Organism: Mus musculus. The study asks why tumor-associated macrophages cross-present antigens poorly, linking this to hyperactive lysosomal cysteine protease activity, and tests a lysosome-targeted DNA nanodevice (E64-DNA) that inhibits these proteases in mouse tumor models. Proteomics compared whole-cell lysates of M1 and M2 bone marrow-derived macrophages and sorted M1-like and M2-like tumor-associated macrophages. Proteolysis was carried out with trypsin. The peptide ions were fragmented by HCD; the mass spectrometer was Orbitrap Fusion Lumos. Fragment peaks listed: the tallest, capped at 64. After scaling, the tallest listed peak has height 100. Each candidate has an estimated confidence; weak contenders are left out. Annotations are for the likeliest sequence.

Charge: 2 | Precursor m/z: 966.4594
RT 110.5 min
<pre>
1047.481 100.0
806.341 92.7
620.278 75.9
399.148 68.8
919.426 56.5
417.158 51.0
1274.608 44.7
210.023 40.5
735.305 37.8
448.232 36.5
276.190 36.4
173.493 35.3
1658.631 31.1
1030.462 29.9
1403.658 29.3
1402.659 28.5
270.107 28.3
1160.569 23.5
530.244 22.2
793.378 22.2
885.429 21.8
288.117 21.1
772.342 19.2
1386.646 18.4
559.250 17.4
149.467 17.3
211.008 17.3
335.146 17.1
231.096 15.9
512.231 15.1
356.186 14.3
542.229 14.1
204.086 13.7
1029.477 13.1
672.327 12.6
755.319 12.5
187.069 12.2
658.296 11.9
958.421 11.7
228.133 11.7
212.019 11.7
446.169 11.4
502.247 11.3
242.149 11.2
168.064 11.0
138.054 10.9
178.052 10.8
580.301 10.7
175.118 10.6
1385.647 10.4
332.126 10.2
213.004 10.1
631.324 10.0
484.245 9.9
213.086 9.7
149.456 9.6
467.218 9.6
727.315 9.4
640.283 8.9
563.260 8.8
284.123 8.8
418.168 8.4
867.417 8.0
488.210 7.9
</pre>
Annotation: 175.118 (y1 +R) | 335.146 (y2 +C[Carbamidomethyl]) | 448.232 (y3 +I) | 563.260 (y4 +D) | 620.278 (y5 +G) | 735.305 (y6 +D) | 806.341 (y7 +A) | 919.426 (y8 +I) | 1047.481 (y9 +Q) | 1160.569 (y10 +I) | 1274.608 (y11 +N) | 1402.659 (y12 +Q) | 187.069 (b2 +DA) | 288.117 (b3 +T) | 417.158 (b4 +E) | 530.244 (b5 +I) | 658.296 (b6 +Q) | 772.342 (b7 +N) | 885.429 (b8 +I) | 1029.477 (y9-H2O) | 1030.462 (y9-NH3) | 1385.647 (y12-NH3) | 270.107 (b3-H2O) | 399.148 (b4-H2O) | 512.231 (b5-H2O) | 640.283 (b6-H2O) | 755.319 (b7-NH3) | 867.417 (b8-H2O) | 502.247 (a5) | 213.086 (int TE-H2O) | 228.133 (int NI) | 231.096 (int TE) | 242.149 (int IQ) | 446.169 (int GDIC[Carbamidomethyl]) | 484.245 (int QNIQ) | 1403.658 (y12 isotope)
Best candidate: DATEIQNIQIADGDIC[Carbamidomethyl]R
ID confidence: very high
Other possibilities: -
Calculated mass: 1930.9055 Da; Precursor mass error: -0.6 ppm; Share of listed intensity explained: 69%; Bonds covered: 15 of 16; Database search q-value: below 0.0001; Source protein: Vacuolar protein sorting-associated protein 26C (Vps26c, O35075); Position in protein: 228-244; Organism: Mus musculus; Order not fixed by the main ion series: D1-A2